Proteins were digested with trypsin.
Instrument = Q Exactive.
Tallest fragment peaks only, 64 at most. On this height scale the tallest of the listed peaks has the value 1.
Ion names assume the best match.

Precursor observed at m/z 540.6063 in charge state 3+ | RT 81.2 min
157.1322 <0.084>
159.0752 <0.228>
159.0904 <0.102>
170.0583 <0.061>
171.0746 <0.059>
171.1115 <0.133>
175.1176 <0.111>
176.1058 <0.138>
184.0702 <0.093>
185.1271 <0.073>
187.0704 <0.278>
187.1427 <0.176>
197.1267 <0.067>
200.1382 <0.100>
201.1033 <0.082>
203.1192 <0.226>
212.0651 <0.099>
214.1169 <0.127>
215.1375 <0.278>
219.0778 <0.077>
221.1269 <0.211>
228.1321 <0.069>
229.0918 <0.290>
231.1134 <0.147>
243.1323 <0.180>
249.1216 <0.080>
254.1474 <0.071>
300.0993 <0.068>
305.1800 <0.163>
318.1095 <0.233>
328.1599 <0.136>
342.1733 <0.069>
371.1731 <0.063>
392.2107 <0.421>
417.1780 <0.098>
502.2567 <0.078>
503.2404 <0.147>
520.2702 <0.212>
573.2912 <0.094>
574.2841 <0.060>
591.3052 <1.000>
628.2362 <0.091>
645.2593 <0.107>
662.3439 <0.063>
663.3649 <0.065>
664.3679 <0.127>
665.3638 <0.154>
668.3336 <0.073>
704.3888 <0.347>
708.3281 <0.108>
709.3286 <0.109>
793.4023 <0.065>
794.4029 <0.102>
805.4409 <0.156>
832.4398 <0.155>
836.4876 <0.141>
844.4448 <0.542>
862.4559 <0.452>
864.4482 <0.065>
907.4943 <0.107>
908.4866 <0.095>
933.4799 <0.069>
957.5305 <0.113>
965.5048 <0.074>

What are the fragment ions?
305.18 [y3]; 392.21 [y4]; 520.27 [y5]; 591.31 [y6]; 704.39 [y7]; 805.44 [y8]; 862.46 [y9]; 187.07 [b2]; 318.11 [b3]; 417.18 [b4]; 645.26 [b6]; 502.26 [y5-H2O]; 503.24 [y5-NH3]; 573.29 [y6-H2O]; 574.28 [y6-NH3]; 844.44 [y9-H2O]; 957.53 [y10-H2O]; 300.10 [b3-H2O]; 628.24 [b6-NH3]; 159.08 [a2]; 157.13 [int(IA-CO)]; 171.11 [int(LG)]; 185.13 [int(IA)]; 187.14 [int(TI-CO)]; 197.13 [int(TI-H2O)]; 200.14 [int(NL-CO)]; 203.12 [int(MV-CO)]; 214.12 [int(VN)]; 215.14 [int(TI)]; 228.13 [int(NL)]; 229.09 [int(NN)]; 231.11 [int(MV)]; 328.16 [int(VNN)]; 342.17 [int(NNL)]

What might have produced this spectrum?
ADMVNNLGTIAQSGTK
Reliability: 99%
Other contenders: none

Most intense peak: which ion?
The peak at m/z 591.3052 is assigned to y6, which represents the last 6 residues (AQSGTK), charge 1+.